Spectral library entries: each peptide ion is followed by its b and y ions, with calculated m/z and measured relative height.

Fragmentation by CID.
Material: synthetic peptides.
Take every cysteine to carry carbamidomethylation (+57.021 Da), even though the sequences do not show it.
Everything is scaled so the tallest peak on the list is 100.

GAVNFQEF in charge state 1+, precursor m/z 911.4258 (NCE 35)
342.177 1 b4
423.187 7 y3
489.246 12 b5
570.256 8 y4
617.304 27 b6
684.299 18 y5
746.347 100 b7
783.367 11 y6

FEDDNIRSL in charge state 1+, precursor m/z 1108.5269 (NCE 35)
375.235 2 y3
488.319 5 y4
507.172 1 b4
602.362 100 y5
621.215 4 b5
717.389 94 y6
734.299 5 b6
832.416 52 y7
890.400 27 b7
961.458 3 y8
977.432 9 b8

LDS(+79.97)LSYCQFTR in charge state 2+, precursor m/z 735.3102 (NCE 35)
229.118 3 b2
276.167 10 y2
396.117 6 b3
423.235 20 y3
481.213 3 y7++
509.201 1 b4
537.755 1 y8++
551.294 25 y4
596.233 7 b5
621.255 6 y9++
678.768 6 y10++
711.324 61 y5
759.296 1 b6
874.388 56 y6
919.327 2 b7
961.420 100 y7
1047.385 3 b8
1074.504 8 y8
1194.454 1 b9
1241.502 5 y9
1295.501 2 b10
1356.529 1 y10

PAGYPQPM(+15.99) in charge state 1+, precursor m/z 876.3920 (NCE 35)
263.106 33 y2
389.182 9 b4
486.235 3 b5
488.217 99 y4
614.293 100 b6
651.281 8 y5
708.302 11 y6
711.346 12 b7
779.339 1 y7

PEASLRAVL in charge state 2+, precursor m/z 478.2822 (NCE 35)
227.103 26 b2
231.170 2 y2
298.140 10 b3
327.682 5 b6++
329.716 1 y6++
363.201 18 b7++
385.172 3 b4
412.735 100 b8++
458.309 5 y4
571.393 6 y5
654.357 4 b6
658.425 18 y6
725.394 6 b7
729.462 80 y7
824.462 7 b8
858.504 11 y8